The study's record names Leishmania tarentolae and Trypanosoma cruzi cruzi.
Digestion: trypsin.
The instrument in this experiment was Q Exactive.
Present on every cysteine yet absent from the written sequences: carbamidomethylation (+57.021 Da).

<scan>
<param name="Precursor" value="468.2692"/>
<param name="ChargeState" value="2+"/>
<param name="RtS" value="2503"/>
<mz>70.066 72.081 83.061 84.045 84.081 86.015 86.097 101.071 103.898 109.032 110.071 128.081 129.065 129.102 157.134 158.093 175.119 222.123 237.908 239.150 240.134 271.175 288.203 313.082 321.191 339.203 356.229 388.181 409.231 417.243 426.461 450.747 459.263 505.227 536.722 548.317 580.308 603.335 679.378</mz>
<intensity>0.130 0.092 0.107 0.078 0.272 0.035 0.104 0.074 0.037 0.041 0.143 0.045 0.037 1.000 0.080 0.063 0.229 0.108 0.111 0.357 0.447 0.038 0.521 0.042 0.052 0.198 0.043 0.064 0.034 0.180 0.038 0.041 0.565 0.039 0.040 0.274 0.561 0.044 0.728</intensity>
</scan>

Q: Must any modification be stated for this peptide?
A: None.

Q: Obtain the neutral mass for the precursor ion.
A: 934.524 Da = 2 × (m/z − 1.00728).

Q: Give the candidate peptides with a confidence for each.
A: QKVYELR
Estimated probability: 99%
Alternative assignments: nothing close

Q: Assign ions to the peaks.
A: Imm-V = 72.081, Imm-E-H2O = 84.045, Imm-K-NH3 = 84.081, Imm-L/I = 86.097, a1 = 101.071, y1-NH3 = 158.093, y1 = 175.119, b2-H2O = 239.150, b2-NH3 = 240.134, y2-NH3 = 271.175, y2 = 288.203, b3-NH3 = 339.203, b3 = 356.229, y3 = 417.243, precursor-H2O^2 = 459.263, y4 = 580.308, y5 = 679.378

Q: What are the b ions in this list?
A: b3.